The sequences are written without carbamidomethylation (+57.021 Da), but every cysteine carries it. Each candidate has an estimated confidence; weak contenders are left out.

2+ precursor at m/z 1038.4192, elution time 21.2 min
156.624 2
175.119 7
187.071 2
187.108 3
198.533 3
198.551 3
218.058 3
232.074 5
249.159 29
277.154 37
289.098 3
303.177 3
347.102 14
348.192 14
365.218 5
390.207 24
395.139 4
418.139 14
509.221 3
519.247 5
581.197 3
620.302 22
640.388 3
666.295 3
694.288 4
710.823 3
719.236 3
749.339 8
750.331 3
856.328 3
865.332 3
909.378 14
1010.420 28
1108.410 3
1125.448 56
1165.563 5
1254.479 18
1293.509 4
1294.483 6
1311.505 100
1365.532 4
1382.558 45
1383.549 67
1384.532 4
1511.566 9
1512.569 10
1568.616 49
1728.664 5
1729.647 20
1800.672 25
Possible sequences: {"LYACGEAGEDTCETESQR": 0.99}
Elemental formula: C81H126N24O36S2
Bonds covered: 16 of 17
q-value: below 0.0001
Species: Sordaria macrospora
Measured neutral mass: 2074.824 Da
Stretches of unproven order: L1-Y2
Assigned peaks: 1311.51 [y11], 1125.45 [y9], 1568.62 [y14], 1382.56 [y12], 277.15 [b2], 249.16 [a2], 1010.42 [y8], 390.21 [y3], 620.30 [y5], 1254.48 [y10], 347.10 [int. CGE], 909.38 [y7], 348.19 [b3], 418.14 [int. ACGE], 1512.57 [y13 M+1], 1511.57 [y13], 749.34 [y6], 175.12 [y1], 1294.48 [y11-NH3], 1728.66 [y15], 519.25 [y4], 232.07 [int. AC], 694.29 [b6], 1293.51 [y11-H2O], 395.14 [int. YAC], 1365.53 [y12-NH3], 1108.41 [y9-NH3], 303.18 [y2], 218.06 [int. CG], 666.30 [a6], 856.33 [y15-NH3++], 289.10 [int. ACG], 187.07 [int. GE]

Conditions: The sample material stems from Sordaria macrospora. Conditions of this sample: strain: R19027 (wild type); genotype: wild type; genome: PRJNA391581; material: mycelium; time: 7 days; medium: BMM liquid medium; method: trypsin digestion, pH 8. Digestion of the proteins employed trypsin.